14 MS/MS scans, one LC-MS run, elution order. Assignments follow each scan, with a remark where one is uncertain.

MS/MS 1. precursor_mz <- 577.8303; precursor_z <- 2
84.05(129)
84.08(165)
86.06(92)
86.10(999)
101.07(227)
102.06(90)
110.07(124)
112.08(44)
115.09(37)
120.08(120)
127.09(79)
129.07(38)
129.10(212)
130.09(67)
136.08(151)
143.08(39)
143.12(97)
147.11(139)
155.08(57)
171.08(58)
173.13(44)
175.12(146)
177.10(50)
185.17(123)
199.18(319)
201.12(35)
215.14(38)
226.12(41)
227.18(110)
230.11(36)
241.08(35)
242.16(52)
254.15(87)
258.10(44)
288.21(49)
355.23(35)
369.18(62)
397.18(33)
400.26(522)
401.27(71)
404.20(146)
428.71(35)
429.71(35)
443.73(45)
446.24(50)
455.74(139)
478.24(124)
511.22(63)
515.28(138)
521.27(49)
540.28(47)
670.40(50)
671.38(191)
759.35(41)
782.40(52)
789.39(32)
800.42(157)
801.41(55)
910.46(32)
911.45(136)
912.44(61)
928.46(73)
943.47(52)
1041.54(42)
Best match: ILQEGVDPK(fo)K, probability 90%
Peak assignments: 84.05 -> E-H2O immonium, 84.08 -> K-NH3 immonium, 86.10 -> L/I immonium, 101.07 -> Q immonium, 102.06 -> E immonium, 129.10 -> y1-H2O, 130.09 -> y1-NH3, 147.11 -> y1, 199.18 -> a2, 227.18 -> b2, 355.23 -> b3, 369.18 -> DPK(fo) internal, 400.26 -> y3, 455.74 -> y8-H2O 2+, 515.28 -> y4, 521.27 -> y9 2+, 671.38 -> y6, 782.40 -> y7-H2O, 800.42 -> y7, 910.46 -> y8-H2O, 911.45 -> y8-NH3, 928.46 -> y8, 1041.54 -> y9

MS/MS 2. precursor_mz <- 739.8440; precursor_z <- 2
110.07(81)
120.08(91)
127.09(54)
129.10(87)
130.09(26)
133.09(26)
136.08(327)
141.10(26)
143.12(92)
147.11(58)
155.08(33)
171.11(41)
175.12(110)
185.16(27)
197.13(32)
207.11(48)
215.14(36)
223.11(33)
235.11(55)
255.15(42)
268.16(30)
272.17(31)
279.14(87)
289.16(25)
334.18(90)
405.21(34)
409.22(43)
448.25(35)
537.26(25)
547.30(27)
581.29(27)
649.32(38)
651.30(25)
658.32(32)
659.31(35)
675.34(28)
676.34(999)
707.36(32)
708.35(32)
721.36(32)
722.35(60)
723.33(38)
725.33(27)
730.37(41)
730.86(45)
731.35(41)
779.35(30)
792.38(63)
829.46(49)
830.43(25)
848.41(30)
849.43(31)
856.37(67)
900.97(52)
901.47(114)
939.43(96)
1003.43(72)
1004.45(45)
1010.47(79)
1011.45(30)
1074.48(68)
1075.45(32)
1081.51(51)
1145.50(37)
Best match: no peptide assigned

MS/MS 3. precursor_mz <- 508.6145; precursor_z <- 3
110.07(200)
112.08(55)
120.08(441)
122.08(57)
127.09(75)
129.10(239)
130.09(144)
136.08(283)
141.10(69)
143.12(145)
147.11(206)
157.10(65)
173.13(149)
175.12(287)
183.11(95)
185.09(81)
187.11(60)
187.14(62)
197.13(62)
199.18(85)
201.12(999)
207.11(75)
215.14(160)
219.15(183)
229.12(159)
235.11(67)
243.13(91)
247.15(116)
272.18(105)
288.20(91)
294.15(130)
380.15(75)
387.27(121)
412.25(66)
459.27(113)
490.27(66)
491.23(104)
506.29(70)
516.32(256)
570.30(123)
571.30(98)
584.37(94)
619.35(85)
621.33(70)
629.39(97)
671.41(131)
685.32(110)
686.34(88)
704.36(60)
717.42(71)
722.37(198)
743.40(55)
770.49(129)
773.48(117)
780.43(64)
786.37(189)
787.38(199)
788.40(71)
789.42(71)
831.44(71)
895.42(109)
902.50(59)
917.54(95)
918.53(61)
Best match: VFK(me2)TDM(ox)ELEVLR, probability 85%
Peak assignments: 120.08 -> F immonium, 175.12 -> y1, 219.15 -> a2, 247.15 -> b2, 288.20 -> y2, 387.27 -> y3, 516.32 -> y4, 619.35 -> b5, 629.39 -> y5, 704.36 -> y11-NH3 2+, 895.42 -> b7

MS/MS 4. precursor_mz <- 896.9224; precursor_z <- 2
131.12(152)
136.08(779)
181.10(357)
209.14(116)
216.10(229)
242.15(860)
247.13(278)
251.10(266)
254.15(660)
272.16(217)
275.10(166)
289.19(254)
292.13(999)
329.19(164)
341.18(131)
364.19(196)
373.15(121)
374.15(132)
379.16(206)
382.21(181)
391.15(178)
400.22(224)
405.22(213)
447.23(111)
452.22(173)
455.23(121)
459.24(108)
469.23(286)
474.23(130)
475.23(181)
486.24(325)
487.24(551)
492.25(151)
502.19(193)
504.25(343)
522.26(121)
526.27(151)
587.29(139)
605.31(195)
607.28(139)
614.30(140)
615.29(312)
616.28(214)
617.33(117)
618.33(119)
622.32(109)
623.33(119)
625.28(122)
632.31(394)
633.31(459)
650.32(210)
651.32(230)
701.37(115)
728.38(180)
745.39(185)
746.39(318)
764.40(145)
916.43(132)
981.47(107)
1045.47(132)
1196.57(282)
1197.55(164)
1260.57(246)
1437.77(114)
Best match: no peptide assigned

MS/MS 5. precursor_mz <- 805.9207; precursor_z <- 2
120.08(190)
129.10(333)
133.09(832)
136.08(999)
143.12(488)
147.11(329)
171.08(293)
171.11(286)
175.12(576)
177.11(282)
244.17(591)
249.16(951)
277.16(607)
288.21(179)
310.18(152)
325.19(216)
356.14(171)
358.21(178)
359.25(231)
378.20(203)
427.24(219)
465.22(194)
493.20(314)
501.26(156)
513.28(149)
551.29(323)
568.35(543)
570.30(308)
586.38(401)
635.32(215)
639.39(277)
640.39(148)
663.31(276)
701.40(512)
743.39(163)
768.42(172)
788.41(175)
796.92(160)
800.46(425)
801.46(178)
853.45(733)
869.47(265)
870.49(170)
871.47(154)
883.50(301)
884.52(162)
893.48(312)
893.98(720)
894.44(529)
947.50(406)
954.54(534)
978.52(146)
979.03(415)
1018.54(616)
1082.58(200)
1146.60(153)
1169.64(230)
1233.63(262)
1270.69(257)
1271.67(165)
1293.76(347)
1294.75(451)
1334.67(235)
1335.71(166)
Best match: YLTSQAM(ox)VDNLALR, probability 99%
Peak assignments: 136.08 -> Y immonium, 175.12 -> y1, 249.16 -> a2, 277.16 -> b2, 288.21 -> y2, 359.25 -> y3, 378.20 -> b3, 501.26 -> y9-NH3 2+, 586.38 -> y5, 701.40 -> y6, 796.92 -> parent-H2O 2+, 800.46 -> y7, 883.50 -> y8-CH4SO, 947.50 -> y8, 1018.54 -> y9, 1146.60 -> y10, 1169.64 -> y11-CH4SO, 1233.63 -> y11, 1270.69 -> y12-CH4SO, 1334.67 -> y12

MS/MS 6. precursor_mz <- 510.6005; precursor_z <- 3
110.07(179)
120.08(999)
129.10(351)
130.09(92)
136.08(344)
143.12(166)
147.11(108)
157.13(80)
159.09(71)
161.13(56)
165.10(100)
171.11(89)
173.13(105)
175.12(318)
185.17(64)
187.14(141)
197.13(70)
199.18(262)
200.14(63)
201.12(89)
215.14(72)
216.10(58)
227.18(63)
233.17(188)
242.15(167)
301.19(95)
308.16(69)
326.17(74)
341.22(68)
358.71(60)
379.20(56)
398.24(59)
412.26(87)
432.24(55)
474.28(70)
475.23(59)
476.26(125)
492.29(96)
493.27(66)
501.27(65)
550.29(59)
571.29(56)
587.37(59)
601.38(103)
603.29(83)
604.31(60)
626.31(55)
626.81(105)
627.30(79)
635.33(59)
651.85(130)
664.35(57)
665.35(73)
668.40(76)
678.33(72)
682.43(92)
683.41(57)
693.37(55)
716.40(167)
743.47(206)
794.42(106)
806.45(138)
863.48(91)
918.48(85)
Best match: FLQDYFDGNLK(me)R, probability 80%
Peak assignments: 120.08 -> F immonium, 136.08 -> Y immonium, 175.12 -> y1, 233.17 -> a2, 301.19 -> y5 2+, 358.71 -> y6 2+, 432.24 -> y7 2+, 571.29 -> y9 2+, 601.38 -> y5, 626.31 -> y10-H2O 2+, 626.81 -> y10-NH3 2+, 635.33 -> y10 2+, 678.33 -> b11 2+, 716.40 -> y6, 863.48 -> y7

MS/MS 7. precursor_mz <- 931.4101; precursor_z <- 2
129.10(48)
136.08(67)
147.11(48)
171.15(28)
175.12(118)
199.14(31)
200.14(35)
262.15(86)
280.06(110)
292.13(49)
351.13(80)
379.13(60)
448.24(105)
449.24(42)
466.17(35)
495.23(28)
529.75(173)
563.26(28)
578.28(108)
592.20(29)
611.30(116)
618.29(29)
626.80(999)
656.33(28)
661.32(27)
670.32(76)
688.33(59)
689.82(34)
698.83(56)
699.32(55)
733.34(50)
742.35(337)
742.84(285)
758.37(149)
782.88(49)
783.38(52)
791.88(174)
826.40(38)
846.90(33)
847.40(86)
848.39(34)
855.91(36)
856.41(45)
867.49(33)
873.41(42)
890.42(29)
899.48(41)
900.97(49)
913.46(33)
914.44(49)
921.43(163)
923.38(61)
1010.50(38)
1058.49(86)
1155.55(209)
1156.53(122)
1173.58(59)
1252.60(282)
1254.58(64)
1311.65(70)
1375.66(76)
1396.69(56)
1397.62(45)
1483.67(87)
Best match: C(triox)QVSGSPPHYFYWSR, probability 90%
Peak assignments: 136.08 -> Y immonium, 175.12 -> y1, 262.15 -> y2, 280.06 -> b2, 351.13 -> a3, 379.13 -> b3, 448.24 -> y3, 466.17 -> b4, 495.23 -> PPHY internal, 529.75 -> y7 2+, 578.28 -> y8 2+, 592.20 -> b6-H2O, 611.30 -> y4, 618.29 -> y9-NH3 2+, 626.80 -> y9 2+, 661.32 -> y10-H2O 2+, 670.32 -> y10 2+, 689.82 -> y11-H2O 2+, 698.83 -> y11 2+, 733.34 -> y12-H2O 2+, 742.35 -> y12 2+, 758.37 -> y5, 782.88 -> y13-H2O 2+, 783.38 -> y13-NH3 2+, 791.88 -> y13 2+, 846.90 -> y14-H2O 2+, 847.40 -> y14-NH3 2+, 855.91 -> y14 2+, 856.41 -> y14 2+ isotope, 921.43 -> y6, 923.38 -> b9-H2O, 1058.49 -> y7, 1155.55 -> y8, 1252.60 -> y9, 1483.67 -> y12

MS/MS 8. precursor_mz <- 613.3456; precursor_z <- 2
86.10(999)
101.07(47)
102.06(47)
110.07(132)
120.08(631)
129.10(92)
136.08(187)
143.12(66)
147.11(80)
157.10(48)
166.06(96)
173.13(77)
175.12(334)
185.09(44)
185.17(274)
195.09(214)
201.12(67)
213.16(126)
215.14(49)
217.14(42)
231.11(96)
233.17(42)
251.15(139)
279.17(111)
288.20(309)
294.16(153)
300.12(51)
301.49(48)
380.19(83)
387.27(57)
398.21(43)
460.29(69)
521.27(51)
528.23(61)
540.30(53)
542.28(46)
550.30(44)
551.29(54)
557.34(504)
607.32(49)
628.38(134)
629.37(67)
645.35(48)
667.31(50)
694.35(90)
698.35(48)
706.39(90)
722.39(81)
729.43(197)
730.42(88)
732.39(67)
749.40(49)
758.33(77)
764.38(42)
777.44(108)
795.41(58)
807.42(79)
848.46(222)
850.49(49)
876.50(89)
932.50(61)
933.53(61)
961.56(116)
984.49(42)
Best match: GHVPLALC(triox)VLR, probability 85%
Peak assignments: 86.10 -> L/I immonium, 110.07 -> H immonium, 175.12 -> y1, 195.09 -> b2, 288.20 -> y2, 294.16 -> b3, 387.27 -> y3, 722.39 -> y6

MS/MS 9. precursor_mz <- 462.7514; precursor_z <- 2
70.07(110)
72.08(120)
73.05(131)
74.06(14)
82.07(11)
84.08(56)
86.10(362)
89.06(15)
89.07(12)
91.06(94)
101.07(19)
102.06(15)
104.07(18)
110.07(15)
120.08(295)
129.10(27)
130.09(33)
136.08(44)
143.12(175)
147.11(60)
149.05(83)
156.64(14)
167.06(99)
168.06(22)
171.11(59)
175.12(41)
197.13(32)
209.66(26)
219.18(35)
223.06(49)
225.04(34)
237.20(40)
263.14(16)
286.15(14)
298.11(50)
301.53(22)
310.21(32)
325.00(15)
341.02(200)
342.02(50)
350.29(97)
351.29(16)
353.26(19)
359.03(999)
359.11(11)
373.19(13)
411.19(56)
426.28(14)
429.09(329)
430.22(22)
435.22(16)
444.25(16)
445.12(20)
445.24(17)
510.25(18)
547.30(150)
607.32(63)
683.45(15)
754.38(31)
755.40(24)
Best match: GIFPVLC(triox)K, probability 40%
Peak assignments: 70.07 -> P immonium, 72.08 -> V immonium, 84.08 -> K-NH3 immonium, 86.10 -> L/I immonium, 120.08 -> F immonium, 129.10 -> y1-H2O, 130.09 -> y1-NH3, 143.12 -> a2, 147.11 -> y1, 171.11 -> b2, 298.11 -> y2, 310.21 -> PVL internal, 411.19 -> y3, 754.38 -> y6

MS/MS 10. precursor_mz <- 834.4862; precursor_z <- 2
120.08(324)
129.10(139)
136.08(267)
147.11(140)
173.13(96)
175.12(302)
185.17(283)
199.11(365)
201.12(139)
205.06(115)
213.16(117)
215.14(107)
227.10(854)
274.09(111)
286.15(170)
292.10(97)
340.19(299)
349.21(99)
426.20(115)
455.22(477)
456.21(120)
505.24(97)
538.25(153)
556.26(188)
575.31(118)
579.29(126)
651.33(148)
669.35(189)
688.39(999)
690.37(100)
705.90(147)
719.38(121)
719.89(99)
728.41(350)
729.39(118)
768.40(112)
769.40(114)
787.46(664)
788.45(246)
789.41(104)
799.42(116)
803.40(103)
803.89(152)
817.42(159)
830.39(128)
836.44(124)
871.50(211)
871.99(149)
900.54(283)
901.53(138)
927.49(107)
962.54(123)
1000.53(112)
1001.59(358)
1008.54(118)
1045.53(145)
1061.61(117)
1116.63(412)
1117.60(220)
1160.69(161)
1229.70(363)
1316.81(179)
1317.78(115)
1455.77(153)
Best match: LVPELDTIVPLE(me)STK, probability 40%
Peak assignments: 129.10 -> y1-H2O, 147.11 -> y1, 185.17 -> a2, 213.16 -> b2, 340.19 -> PEL internal, 455.22 -> PELD internal, 556.26 -> PELDT internal, 669.35 -> PELDTI internal, 688.39 -> y6, 719.89 -> y13-NH3 2+, 728.41 -> y13 2+, 787.46 -> y7, 900.54 -> y8, 962.54 -> b9-H2O, 1001.59 -> y9, 1116.63 -> y10, 1229.70 -> y11, 1455.77 -> y13

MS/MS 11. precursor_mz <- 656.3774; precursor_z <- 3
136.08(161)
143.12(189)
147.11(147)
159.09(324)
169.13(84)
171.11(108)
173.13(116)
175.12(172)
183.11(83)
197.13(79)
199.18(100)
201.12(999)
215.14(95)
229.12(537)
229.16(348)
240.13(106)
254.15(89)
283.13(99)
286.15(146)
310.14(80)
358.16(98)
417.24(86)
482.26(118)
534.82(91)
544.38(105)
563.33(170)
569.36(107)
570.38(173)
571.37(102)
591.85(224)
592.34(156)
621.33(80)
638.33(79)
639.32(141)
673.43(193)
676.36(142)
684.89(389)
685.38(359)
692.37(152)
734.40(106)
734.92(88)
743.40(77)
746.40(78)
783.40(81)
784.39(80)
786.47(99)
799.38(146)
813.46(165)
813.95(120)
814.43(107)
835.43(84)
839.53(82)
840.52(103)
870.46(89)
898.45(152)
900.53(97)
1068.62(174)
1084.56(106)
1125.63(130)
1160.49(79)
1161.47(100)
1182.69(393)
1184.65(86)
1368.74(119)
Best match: DLLGTVWGGPANLEAIAK(me)K, probability 80%
Peak assignments: 143.12 -> LG-CO internal, 147.11 -> y1, 159.09 -> W immonium, 171.11 -> LG internal, 201.12 -> a2, 229.12 -> b2, 482.26 -> b5-H2O, 534.82 -> y10 2+, 544.38 -> y5, 563.33 -> y11 2+, 591.85 -> y12 2+, 673.43 -> y6, 676.36 -> y13-NH3 2+, 684.89 -> y13 2+, 813.46 -> y16 2+, 1068.62 -> y10, 1182.69 -> y12

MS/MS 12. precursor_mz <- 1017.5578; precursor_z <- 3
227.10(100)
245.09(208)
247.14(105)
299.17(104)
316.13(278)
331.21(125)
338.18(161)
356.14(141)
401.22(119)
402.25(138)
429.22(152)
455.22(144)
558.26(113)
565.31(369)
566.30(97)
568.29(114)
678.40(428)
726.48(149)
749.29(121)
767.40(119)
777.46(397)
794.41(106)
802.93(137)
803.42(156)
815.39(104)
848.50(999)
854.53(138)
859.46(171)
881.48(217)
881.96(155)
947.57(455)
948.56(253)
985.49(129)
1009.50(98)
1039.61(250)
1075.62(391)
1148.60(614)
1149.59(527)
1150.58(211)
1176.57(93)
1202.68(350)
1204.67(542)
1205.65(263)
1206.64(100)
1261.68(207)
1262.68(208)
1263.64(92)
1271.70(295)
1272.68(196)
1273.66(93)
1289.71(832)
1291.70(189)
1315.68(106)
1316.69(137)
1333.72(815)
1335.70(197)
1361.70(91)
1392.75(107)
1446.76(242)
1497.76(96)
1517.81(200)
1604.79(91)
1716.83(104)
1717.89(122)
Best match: LTELLK(me2)QGQYSPM(ox)AIEEQVAVIYAGVR, probability 70%; else LTELLK(me2)QGQYSP(ox)MAIEEQVAVIYAGVR, probability 10%
Same sequence; the site is what is uncertain.
Peak assignments (top candidate): 299.17 -> QVA internal, 316.13 -> PM(ox)A internal, 331.21 -> y3, 402.25 -> y4, 558.26 -> PM(ox)AIE internal, 565.31 -> y5, 678.40 -> y6, 726.48 -> b6, 767.40 -> b13 2+, 777.46 -> y7, 794.41 -> b14-NH3 2+, 802.93 -> b14 2+, 848.50 -> y8, 854.53 -> b7, 859.46 -> b15 2+, 881.48 -> y16 2+, 947.57 -> y9, 1039.61 -> b9, 1075.62 -> y10, 1202.68 -> b10, 1204.67 -> y11, 1271.70 -> b11-H2O, 1272.68 -> b11-NH3, 1289.71 -> b11, 1315.68 -> y12-H2O, 1316.69 -> y12-NH3, 1333.72 -> y12, 1517.81 -> y14, 1717.89 -> b15

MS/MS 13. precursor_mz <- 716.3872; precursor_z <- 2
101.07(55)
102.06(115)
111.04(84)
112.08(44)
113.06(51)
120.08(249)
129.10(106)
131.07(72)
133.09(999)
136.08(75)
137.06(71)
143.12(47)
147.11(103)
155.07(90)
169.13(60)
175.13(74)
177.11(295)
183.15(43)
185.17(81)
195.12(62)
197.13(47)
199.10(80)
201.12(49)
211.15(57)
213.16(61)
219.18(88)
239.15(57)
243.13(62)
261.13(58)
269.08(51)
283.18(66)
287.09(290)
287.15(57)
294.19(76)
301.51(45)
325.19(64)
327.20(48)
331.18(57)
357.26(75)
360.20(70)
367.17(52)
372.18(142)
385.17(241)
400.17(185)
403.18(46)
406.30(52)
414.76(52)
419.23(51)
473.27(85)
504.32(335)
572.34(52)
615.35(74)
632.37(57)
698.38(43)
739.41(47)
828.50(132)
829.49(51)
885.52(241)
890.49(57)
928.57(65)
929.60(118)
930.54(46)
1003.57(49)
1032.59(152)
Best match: (fo)-EEIFGPVQPLFK, probability 85%
Peak assignments: 101.07 -> Q immonium, 102.06 -> E immonium, 120.08 -> F immonium, 129.10 -> y1-H2O, 147.11 -> y1, 269.08 -> b2-H2O, 287.09 -> b2, 294.19 -> y2, 325.19 -> PVQ internal, 372.18 -> a3, 400.17 -> b3, 414.76 -> y7 2+, 504.32 -> y4, 615.35 -> y5-NH3, 632.37 -> y5, 828.50 -> y7, 885.52 -> y8, 1032.59 -> y9

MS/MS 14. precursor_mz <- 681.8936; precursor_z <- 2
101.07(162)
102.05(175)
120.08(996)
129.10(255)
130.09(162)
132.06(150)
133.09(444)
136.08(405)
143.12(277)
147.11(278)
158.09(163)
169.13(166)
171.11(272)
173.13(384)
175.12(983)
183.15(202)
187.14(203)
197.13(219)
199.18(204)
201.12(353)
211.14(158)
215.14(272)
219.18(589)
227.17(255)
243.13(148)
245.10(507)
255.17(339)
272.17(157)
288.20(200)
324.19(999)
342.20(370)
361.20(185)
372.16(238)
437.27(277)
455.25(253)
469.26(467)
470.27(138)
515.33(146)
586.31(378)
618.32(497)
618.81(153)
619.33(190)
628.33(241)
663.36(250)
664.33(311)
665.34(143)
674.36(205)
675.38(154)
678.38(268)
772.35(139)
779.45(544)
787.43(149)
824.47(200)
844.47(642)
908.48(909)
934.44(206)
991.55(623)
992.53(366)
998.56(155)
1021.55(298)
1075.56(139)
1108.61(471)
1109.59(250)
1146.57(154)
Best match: (fo)-IISLETYNLLR, probability 85%
Peak assignments: 102.05 -> E immonium, 136.08 -> Y immonium, 158.09 -> y1-NH3, 175.12 -> y1, 227.17 -> a2, 255.17 -> b2, 288.20 -> y2, 324.19 -> b3-H2O, 342.20 -> b3, 437.27 -> b4-H2O, 515.33 -> y4, 678.38 -> y5, 779.45 -> y6, 908.48 -> y7, 1075.56 -> b9, 1108.61 -> y9

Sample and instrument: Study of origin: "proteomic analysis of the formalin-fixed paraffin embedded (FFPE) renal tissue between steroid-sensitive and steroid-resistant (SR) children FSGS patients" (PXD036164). Material from Homo sapiens was analysed. Proteins were subjected to digestion with trypsin. Note that the data were acquired on Q Exactive HF with HCD fragmentation.